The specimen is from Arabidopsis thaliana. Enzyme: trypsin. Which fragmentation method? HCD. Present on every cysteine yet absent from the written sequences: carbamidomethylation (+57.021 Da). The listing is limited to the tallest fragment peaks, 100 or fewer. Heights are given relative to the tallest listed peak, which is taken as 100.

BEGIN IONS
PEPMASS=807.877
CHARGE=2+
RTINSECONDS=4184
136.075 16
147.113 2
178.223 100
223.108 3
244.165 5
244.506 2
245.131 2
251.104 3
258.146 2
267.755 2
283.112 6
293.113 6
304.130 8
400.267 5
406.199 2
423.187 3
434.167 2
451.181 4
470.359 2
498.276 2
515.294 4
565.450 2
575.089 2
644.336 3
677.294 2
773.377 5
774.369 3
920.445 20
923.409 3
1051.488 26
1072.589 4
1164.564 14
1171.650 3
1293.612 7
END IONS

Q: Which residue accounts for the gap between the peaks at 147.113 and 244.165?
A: A gap of 97.052 fits proline (P), residue mass 97.053.

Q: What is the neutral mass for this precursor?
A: M = (m/z − 1.00728) × 2 = 1613.739 Da.

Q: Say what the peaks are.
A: {"147.113": "y1+ +K", "244.165": "y2+ +P", "400.267": "y3+ +R", "515.294": "y4+ +D", "644.336": "y5+ +E", "773.377": "y6+ +E", "920.445": "y7+ +F", "1051.488": "y8+ +M", "1164.564": "y9+ +L", "1293.612": "y10+ +E", "451.181": "b4+", "304.130": "b3-H2O+", "677.294": "b6-H2O+", "423.187": "a4+", "223.108": "int(SY-CO)", "245.131": "int(LM)", "251.104": "int(SY)", "293.113": "int(YE)", "406.199": "int(YEL)", "136.075": "imm. Y"}

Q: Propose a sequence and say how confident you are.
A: ASYELMFEEDRPK
Probability: 0.99

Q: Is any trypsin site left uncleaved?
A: No, none.

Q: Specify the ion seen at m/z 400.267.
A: m/z 400.267 represents y3+, namely the last 3 residues (RPK), charge 1+.

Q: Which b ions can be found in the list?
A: b4.